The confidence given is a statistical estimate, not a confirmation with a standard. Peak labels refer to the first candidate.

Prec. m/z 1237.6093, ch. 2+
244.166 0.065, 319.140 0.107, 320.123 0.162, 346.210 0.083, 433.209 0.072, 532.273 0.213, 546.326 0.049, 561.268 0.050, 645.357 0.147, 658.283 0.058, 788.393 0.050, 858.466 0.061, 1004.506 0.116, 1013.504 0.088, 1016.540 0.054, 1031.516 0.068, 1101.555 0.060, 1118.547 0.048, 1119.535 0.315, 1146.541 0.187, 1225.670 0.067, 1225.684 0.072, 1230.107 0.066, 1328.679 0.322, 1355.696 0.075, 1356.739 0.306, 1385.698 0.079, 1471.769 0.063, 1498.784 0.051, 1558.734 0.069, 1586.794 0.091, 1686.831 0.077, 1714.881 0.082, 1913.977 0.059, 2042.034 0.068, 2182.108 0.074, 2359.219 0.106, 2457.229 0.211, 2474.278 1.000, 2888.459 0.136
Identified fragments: 346.210: y3 | 532.273: y5 | 645.357: y6 | 858.466: y8 | 1016.540: y10 | 1328.679: y13 | 1558.734: y15 | 1686.831: y16 | 319.140: b3 | 788.393: b7 | 1031.516: b9 | 1146.541: b10 | 658.283: b6-NH3 | 1013.504: b9-H2O | 1118.547: a10
Likeliest peptide: NGFIQS[+27.9949]LKDDPSQSANVLGEAQK 0.35 / none of these 0.65

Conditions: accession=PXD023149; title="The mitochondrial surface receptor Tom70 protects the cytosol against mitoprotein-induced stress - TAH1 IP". Taxon: Saccharomyces cerevisiae. Yeast glass-bead lysis in NP-40 buffer, GFP-Trap immunoprecipitation, on-bead trypsin digest, C18 StageTip cleanup; 30 cm C18 column, 90 min gradient, Q Exactive HF, data-dependent top15 HCD. Conditions of this sample: material: cell lysate; extract: GFP-Trap immunoprecipitate. enzyme=trypsin. The spectra were recorded on Q Exactive HF. Fragment m/z values are singly charged equivalents where a charge could be assigned, and as recorded otherwise.